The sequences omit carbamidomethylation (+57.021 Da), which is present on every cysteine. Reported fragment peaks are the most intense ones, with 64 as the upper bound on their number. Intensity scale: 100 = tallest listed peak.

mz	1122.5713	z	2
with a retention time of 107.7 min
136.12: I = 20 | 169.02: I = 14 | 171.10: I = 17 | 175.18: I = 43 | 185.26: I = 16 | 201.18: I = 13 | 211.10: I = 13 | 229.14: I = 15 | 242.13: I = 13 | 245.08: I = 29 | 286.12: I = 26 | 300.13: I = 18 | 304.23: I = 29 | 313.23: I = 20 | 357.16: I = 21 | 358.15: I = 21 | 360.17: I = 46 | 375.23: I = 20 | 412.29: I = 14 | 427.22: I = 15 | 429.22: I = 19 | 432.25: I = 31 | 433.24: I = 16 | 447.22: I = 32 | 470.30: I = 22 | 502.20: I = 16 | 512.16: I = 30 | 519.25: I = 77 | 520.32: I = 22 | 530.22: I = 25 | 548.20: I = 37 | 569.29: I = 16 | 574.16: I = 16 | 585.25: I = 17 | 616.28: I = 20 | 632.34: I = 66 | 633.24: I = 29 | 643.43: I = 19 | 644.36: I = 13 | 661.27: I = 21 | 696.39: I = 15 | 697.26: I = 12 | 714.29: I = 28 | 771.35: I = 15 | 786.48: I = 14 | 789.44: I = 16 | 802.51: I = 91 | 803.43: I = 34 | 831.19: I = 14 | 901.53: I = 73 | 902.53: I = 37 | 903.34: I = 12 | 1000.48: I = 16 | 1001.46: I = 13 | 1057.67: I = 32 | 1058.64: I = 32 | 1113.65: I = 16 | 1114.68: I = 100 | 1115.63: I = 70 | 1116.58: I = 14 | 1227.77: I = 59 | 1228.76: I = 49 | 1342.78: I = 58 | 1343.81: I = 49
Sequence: TSDEDLAGLDLGGVVGIISGAER
Confidence in the match: 99%
Modified residues: none; Theoretical neutral mass: 2243.1281 Da; Precursor mass error: -0.0 ppm; Explained intensity: 67%; Taxon: Mycolicibacterium smegmatis; Precursor neutral mass: 2243.128 Da; Residues the ladder does not order: T1-E4, A7-G8, G13-V14, G16-I17, A21-E22
Fragment matches: y1 = 175.18, y3 = 375.23, y4 = 432.25, y5 = 519.25, y6 = 632.34, y8 = 802.51, y9 = 901.53, y11 = 1057.67, y12 = 1114.68, y13 = 1227.77, y14 = 1342.78, b4 = 433.24, b5 = 548.20, b6 = 661.27, b8 = 789.44, y3-18 = 357.16, y5-17 = 502.20, b2-18 = 171.10, b3-18 = 286.12, b5-18 = 530.22, b6-18 = 643.43, b7-18 = 714.29, b8-18 = 771.35, y2 or b3 = 304.23, b10-17 or y10 = 1000.48, prec-18^2+ = 1113.65, y5 iso1 = 520.32, y6 iso1 = 633.24, y8 iso1 = 803.43, y12 iso1 = 1115.63, y13 iso1 = 1228.76, y14 iso1 = 1343.81

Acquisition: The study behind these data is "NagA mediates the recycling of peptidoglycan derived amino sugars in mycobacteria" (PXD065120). Organism(s): Mycolicibacterium smegmatis. Sample conditions: material: whole cells; medium: Middlebrook 7H9; time: mid-exponential phase (OD600 0.8); genotype: wild type. Cleaved with trypsin. The mass spectrometer was Orbitrap Fusion. MS2 resolution: low (0.5 m/z tolerance).